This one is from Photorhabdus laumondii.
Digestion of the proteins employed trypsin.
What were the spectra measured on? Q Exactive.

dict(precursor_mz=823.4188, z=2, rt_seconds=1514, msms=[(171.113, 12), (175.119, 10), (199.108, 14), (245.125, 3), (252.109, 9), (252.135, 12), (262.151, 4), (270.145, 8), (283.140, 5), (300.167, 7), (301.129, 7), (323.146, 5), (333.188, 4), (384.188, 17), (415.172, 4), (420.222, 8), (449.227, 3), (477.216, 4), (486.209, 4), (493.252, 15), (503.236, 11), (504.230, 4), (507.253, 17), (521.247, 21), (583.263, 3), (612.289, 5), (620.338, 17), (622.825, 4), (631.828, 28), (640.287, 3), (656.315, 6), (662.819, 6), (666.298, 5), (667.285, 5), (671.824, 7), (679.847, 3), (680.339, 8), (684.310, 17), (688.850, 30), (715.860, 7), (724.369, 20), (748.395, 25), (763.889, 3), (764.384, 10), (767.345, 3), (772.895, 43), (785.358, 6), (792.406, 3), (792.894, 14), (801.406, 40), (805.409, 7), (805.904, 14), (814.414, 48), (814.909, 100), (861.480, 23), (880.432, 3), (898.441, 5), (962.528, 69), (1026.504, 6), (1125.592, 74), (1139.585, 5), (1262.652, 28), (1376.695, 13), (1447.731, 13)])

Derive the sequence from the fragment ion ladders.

The neutral mass of the precursor (m/z 823.4188, 2+) is 1644.823 Da.

y ions read from the C-terminal end; the starting point is water plus a proton (19.018):
y1 175.119: +156.101 = R
y2 262.151: +87.032 = S
y3 333.188: +71.037 = A
y4 420.222: +87.034 = S
y5 507.253: +87.031 = S
y6 620.338: +113.085 = L/I
y7 748.395: +128.057 = Q
y8 861.480: +113.085 = L/I
y9 962.528: +101.048 = T
y10 1125.592: +163.064 = Y
y11 1262.652: +137.060 = H
y12 1376.695: +114.043 = N
y13 1447.731: +71.036 = A
Last y ion to MH+: 198.10 = a gap that fits P + T (order open)

b series read N-terminus first; origin at a proton (1.007):
b2 199.108: +198.101 = a gap that fits P + T (order open)
b3 270.145: +71.037 = A
b4 384.188: +114.043 = N
b5 521.247: +137.059 = H
b6 684.310: +163.063 = Y
b7 785.358: +101.048 = T
b8 898.441: +113.083 = L/I
b9 1026.504: +128.063 = Q
b10 1139.585: +113.081 = L/I

Partial sequence: [gap 198.101]ANHYTLQLSSASR. L = Leu or Ile.

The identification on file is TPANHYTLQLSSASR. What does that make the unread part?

198.101 = TP (calculated 198.100)
Calculated mass 1644.822 Da; observed 1644.823 Da.

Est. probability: 99%
Interpreted peaks: 175.12 (y1) | 262.15 (y2) | 333.19 (y3) | 420.22 (y4) | 507.25 (y5) | 620.34 (y6) | 748.40 (y7) | 861.48 (y8) | 962.53 (y9) | 1125.59 (y10) | 1262.65 (y11) | 631.83 (y11(2+)) | 1376.70 (y12) | 688.85 (y12(2+)) | 1447.73 (y13) | 724.37 (y13(2+)) | 772.90 (y14(2+)) | 199.11 (b2) | 270.15 (b3) | 384.19 (b4) | 521.25 (b5) | 684.31 (b6) | 785.36 (b7) | 898.44 (b8) | 1026.50 (b9) | 1139.59 (b10) | 245.13 (y2-NH3) | 622.83 (y11-H2O(2+)) | 679.85 (y12-H2O(2+)) | 680.34 (y12-NH3(2+)) | 715.86 (y13-NH3(2+)) | 763.89 (y14-H2O(2+)) | 764.38 (y14-NH3(2+)) | 252.14 (b3-H2O) | 503.24 (b5-H2O) | 666.30 (b6-H2O) | 667.29 (b6-NH3) | 767.35 (b7-H2O) | 880.43 (b8-H2O) | 171.11 (a2) | 493.25 (a5) | 656.32 (a6) | 814.41 (precursor-H2O(2+)) | 814.91 (precursor-NH3(2+)) | 252.11 (internal NH) | 283.14 (internal PAN) | 301.13 (internal HY) | 323.15 (internal ANH) | 415.17 (internal NHY) | 486.21 (internal ANHY) | 583.26 (internal PANHY)